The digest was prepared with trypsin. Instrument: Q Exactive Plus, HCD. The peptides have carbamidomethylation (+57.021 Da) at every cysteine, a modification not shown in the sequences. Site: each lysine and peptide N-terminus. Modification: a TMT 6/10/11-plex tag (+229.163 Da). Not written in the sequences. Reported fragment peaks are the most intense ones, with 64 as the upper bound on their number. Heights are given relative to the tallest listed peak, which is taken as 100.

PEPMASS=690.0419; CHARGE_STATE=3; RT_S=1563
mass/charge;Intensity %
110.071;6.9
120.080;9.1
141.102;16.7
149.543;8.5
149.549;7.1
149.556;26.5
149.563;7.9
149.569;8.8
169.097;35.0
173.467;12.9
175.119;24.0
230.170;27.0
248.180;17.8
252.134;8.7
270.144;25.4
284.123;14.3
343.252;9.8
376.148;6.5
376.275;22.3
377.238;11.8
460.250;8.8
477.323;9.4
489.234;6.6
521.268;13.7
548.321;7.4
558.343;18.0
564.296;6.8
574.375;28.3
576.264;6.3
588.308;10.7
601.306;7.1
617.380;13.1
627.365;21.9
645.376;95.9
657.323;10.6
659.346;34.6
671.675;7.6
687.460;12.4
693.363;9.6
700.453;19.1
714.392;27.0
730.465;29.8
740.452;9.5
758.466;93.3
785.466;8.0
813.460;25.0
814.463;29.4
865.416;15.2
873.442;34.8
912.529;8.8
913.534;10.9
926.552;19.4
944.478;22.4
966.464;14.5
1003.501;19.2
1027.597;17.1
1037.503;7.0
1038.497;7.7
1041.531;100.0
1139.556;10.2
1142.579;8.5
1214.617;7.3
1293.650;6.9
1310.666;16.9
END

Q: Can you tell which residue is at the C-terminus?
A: Arginine, R.

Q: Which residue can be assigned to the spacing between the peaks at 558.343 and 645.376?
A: They sit 87.033 apart, and that matches serine (S) (residue mass 87.032).

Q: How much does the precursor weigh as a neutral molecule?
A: Result 2067.104 Da; calc: (m/z − 1.00728) × 3.

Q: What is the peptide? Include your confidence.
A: LTNSLPATPADVAQAVDR
Estimated confidence: secure, 99%

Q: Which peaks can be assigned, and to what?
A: 1041.531 [y10]; 645.376 [b4]; 758.466 [b5]; 169.097 [int PA]; 873.442 [y8]; 659.346 [y6]; 730.465 [a5]; 230.170 [tag ion]; 270.144 [int PAT]; 175.119 [y1]; 944.478 [y9]; 627.365 [b4-18]; 926.552 [b7]; 558.343 [b3]; 1027.597 [b8]; 1310.666 [y13]; 141.102 [int PA-28]; 284.123 [int PAD]; 521.268 [y10^2+]; 617.380 [a4]; 588.308 [y5]; 343.252 [b1]; 740.452 [b5-18]; 460.250 [y4]; 252.134 [int PAT-18]; 1142.579 [y11]; 1293.650 [y13-17]

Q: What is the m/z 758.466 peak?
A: The m/z 758.466 peak is b5, meaning the first 5 residues (LTNSL), charge 1+.